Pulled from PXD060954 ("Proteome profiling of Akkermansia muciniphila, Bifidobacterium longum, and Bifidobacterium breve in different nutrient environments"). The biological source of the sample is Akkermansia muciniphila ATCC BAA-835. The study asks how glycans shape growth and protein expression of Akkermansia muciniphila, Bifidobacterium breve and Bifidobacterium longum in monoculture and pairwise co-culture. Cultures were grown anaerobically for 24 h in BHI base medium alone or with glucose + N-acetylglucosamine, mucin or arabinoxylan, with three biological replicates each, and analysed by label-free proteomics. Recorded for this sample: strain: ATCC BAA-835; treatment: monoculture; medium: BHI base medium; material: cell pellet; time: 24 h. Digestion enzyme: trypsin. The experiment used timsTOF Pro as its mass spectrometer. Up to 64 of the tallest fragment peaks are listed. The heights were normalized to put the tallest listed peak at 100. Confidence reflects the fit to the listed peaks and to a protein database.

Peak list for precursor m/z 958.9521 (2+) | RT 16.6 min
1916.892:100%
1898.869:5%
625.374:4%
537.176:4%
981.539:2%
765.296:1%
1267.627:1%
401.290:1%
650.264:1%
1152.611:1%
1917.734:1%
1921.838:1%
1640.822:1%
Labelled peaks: 401.290 is y(3); 625.374 is y(5); 981.539 is y(9); 1152.611 is y(11); 1267.627 is y(12); 537.176 is b(4); 650.264 is b(5); 765.296 is b(6); 1916.892 is p
Candidate peptides: {"YDEELDGNGEAVSHLLR": "high, 90%"}
Mods: none; Formula: C81H125N23O31; Theoretical neutral mass: 1915.8912 Da; Backbone bonds with an ion: 6 of 16; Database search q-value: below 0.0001; Protein: DUF488 domain-containing protein (Amuc_0089, B2ULP0); Taxon: Akkermansia muciniphila